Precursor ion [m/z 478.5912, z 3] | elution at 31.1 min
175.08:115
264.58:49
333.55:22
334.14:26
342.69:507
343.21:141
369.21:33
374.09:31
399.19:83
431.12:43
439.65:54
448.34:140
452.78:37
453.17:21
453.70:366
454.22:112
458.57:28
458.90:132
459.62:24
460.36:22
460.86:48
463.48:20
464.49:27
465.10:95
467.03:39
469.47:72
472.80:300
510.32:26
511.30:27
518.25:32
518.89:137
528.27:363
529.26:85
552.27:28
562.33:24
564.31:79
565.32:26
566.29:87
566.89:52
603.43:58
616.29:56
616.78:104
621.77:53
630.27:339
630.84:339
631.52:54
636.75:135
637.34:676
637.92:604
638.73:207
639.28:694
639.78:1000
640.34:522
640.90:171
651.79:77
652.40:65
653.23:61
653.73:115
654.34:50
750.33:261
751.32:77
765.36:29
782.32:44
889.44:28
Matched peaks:
175.08,y1
374.09,y3
431.12,y4
528.27,y5
264.58,y5(2+)
342.69,y6(2+)
465.10,b1
564.31,b2
750.33,b4
453.70,b5(2+)
566.29,b8(2+)
630.27,b9(2+)
472.80,precursor-H2O(3+)
529.26,y5 M+1
565.32,b2 M+1
751.32,b4 M+1
Candidates, best first:
1. [TMTpro]-C[Carbamidomethyl]VADRPGAQR (firm)
Molecular formula: C52[13C]7H101N19[15N]2O18S | Theoretical neutral mass: 1432.7530 Da | Source protein: Oxygenase (Secreted protein) (KY5_0486c, A0A291Q1Y9) | Position in protein: 256-265 | Species: Streptomyces formicae

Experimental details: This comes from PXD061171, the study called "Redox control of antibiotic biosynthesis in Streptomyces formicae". The biological source of the sample is Streptomyces formicae. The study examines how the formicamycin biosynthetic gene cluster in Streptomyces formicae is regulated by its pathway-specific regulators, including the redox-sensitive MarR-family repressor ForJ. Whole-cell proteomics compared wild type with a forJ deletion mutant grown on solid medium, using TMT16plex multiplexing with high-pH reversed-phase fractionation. Experimental condition: material: whole-cell biomass; medium: SFM agar; time: 5 days growth. Peptides were produced with trypsin as the protease. Mass spectrometer: Orbitrap Eclipse. Fragmentation method: CID. Fragment masses are of low resolution, good to about 0.5 m/z.